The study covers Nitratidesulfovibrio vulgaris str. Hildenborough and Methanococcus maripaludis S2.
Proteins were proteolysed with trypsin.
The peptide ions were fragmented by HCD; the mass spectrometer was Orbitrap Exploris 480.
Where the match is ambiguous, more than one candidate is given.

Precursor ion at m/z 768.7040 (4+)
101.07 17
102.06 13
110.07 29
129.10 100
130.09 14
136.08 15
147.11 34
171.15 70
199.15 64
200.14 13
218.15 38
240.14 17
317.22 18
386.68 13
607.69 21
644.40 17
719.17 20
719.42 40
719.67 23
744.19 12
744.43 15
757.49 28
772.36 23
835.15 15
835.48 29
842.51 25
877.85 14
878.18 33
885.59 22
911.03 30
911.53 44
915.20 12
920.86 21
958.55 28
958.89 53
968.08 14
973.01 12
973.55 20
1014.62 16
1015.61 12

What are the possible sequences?
VVIEKLNDNLLHSIIENLEKLDVIVAK
Confidence: 99%
Other contenders: none in contention

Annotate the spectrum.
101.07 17 none
102.06 13 immonium E
110.07 29 immonium H
129.10 100 y1-H2O+
130.09 14 y1-NH3+
136.08 15 none
147.11 34 y1+
171.15 70 a2+
199.15 64 b2+
200.14 13 y2-H2O+
218.15 38 y2+
240.14 17 none
317.22 18 y3+
386.68 13 none
607.69 21 y16+++
644.40 17 y6+
719.17 20 y25++++
719.42 40 y25++++ isotope
719.67 23 y25++++ 2nd isotope
744.19 12 none
744.43 15 none
757.49 28 y7+
772.36 23 none
835.15 15 y22+++
835.48 29 none
842.51 25 y15++
877.85 14 y23+++
878.18 33 none
885.59 22 y8+
911.03 30 y16++
911.53 44 b8+
915.20 12 none
920.86 21 y24+++
958.55 28 y25+++
958.89 53 y25+++ isotope
968.08 14 none
973.01 12 none
973.55 20 none
1014.62 16 y9+
1015.61 12 y18-NH3++